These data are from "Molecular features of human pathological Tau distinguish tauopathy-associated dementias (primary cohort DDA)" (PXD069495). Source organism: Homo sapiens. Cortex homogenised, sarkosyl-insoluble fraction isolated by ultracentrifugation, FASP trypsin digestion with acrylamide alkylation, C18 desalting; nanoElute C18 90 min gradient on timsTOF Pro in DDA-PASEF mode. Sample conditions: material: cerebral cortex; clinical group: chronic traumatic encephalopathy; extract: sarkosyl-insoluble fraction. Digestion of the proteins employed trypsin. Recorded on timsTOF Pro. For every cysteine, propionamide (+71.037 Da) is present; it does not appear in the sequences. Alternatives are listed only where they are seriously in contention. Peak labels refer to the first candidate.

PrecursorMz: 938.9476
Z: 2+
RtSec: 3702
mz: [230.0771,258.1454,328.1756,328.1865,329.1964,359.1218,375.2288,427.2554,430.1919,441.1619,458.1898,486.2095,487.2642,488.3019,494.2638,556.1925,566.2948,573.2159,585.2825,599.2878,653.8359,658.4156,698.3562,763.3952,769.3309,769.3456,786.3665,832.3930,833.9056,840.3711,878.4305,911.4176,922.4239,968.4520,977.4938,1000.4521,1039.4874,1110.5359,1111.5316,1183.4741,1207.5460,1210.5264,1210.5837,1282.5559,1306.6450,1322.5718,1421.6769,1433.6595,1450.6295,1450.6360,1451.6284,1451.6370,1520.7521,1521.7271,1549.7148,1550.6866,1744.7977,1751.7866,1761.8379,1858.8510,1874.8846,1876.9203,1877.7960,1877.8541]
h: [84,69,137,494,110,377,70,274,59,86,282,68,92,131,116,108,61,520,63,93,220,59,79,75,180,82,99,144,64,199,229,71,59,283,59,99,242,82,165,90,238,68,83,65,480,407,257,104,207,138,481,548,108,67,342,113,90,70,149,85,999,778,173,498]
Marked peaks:
y2-H2O 258.1454
b3 328.1865
internal QDD 359.1218
y3 375.2288
b4 427.2554
internal VQDD 458.1898
y4 488.3019
y6 763.3952
y7 878.4305
y8 977.4938
y10 1207.5460
y11 1322.5718
y12 1450.6360
y13 1549.7148
y15-NH3 1744.7977
y15 1761.8379
First choice: DVIVQDDDVDCTLVEK (0.99)
Mods: only the fixed ones; Theoretical neutral mass: 1875.8772 Da; Precursor error: +1.8 ppm; Explained intensity: 28%; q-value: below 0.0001; Species: Homo sapiens; Measured neutral mass: 1875.881 Da; Order not shown by the fragments: V2-I3, C11-T12, V14-K16